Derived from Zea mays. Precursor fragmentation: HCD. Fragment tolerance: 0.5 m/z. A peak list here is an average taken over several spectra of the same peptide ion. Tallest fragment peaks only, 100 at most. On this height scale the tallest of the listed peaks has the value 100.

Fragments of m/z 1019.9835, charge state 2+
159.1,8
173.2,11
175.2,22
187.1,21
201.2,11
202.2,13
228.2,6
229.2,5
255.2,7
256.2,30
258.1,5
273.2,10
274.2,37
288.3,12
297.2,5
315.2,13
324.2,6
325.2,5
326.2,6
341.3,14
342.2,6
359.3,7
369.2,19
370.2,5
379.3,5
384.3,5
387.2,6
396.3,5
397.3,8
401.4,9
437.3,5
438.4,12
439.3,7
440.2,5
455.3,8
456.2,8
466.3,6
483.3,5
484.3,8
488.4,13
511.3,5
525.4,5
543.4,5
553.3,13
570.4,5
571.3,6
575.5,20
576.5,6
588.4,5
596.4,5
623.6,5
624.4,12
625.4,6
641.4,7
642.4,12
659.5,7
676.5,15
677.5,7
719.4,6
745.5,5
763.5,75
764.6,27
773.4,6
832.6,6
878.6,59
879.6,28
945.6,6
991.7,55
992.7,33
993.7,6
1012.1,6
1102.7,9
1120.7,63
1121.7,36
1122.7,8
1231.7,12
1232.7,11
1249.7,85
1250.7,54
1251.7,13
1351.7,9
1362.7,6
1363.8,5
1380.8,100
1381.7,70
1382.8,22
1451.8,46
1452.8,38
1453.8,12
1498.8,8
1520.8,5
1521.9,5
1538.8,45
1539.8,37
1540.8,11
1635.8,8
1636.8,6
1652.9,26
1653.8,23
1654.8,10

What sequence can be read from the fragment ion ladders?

For the precursor at m/z 1019.9835 in charge state 2+, the neutral mass is 2037.952 Da.

The y series goes from the C-terminus, and its starting value is water plus a proton (19.018):
y1 175.2: +156.2 = R
y2 288.3: +113.1 = L/I
y3 401.4: +113.1 = L/I
y4 488.4: +87.0 = S
y5 575.5: +87.1 = S
y6 676.5: +101.0 = T
y7 763.5: +87.0 = S
y8 878.6: +115.1 = D
y9 991.7: +113.1 = L/I
y10 1120.7: +129.0 = E
y11 1249.7: +129.0 = E
y12 1380.8: +131.1 = M
y13 1451.8: +71.0 = A
y14 1538.8: +87.0 = S
y15 1652.9: +114.1 = N
Whole peptide (MH+) minus the last y ion: 386.1 = an unread stretch

Starting from a proton (1.007), the b series reads from the N-terminus:
b ion 187.1: +186.1 = a mass that would fit W, or A + D, or E + G, or S + V
b ion 274.2: +87.1 = S
b ion 387.2: +113.0 = L/I
b ion 588.4: +201.2 = a mass that would fit N + S

Partial sequence: [186.1 Da]SLNSAMEELDSTSSLLR. L = Leu or Ile.

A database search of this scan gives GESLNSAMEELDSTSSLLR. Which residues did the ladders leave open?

- GE: calculated 186.064, observed 186.1
The peptide's calculated mass is 2037.952 Da.

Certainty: 99%
Ions assigned: [(159.1, "a2"), (175.2, "y1"), (187.1, "b2"), (256.2, "b3-H2O"), (274.2, "b3"), (288.3, "y2"), (359.3, "a4"), (369.2, "b4-H2O"), (384.3, "y3-NH3"), (387.2, "b4"), (401.4, "y3"), (483.3, "b5-H2O"), (484.3, "b5-NH3"), (488.4, "y4"), (570.4, "b6-H2O"), (571.3, "b6-NH3"), (575.5, "y5"), (576.5, "y5+i"), (588.4, "b6"), (641.4, "b7-H2O"), (642.4, "b7-NH3"), (676.5, "y6"), (677.5, "y6+i"), (745.5, "y7-H2O"), (763.5, "y7"), (764.6, "y7+i"), (773.4, "b8-NH3"), (878.6, "y8"), (879.6, "y8+i"), (991.7, "y9"), (992.7, "y9+i"), (1102.7, "y10-H2O"), (1120.7, "y10"), (1121.7, "y10+i"), (1231.7, "y11-H2O"), (1249.7, "y11"), (1250.7, "y11+i"), (1362.7, "y12-H2O"), (1380.8, "y12"), (1381.7, "y12+i"), (1451.8, "y13"), (1452.8, "y13+i"), (1520.8, "y14-H2O"), (1538.8, "y14"), (1539.8, "y14+i"), (1635.8, "y15-NH3"), (1636.8, "y15-NH3+i"), (1652.9, "y15"), (1653.8, "y15+i")]